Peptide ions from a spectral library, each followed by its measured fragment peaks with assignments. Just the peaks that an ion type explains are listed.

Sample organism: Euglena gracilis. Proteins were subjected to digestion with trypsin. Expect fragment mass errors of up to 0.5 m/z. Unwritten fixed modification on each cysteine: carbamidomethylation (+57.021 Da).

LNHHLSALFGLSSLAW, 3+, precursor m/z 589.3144
m/z 276.1 I 14 [y2]
m/z 517.8 I 15 [b9^2]
m/z 545.8 I 84 [b10^2]
m/z 602.3 I 46 [b11^2]
m/z 615.3 I 14 [b5]
m/z 636.8 I 39 [b12-18^2]
m/z 645.8 I 69 [b12^2]
m/z 680.3 I 100 [b13-18^2]
m/z 689.3 I 24 [b13^2]
m/z 715.4 I 8 [y7-18]
m/z 745.9 I 11 [b14^2]
m/z 773.4 I 13 [b7]
m/z 781.4 I 27 [b15^2]
m/z 886.5 I 49 [b8]
m/z 887.5 I 22 [b8 M+1]
m/z 1033.6 I 9 [b9]
m/z 1090.6 I 25 [b10]
Conf.: 0.99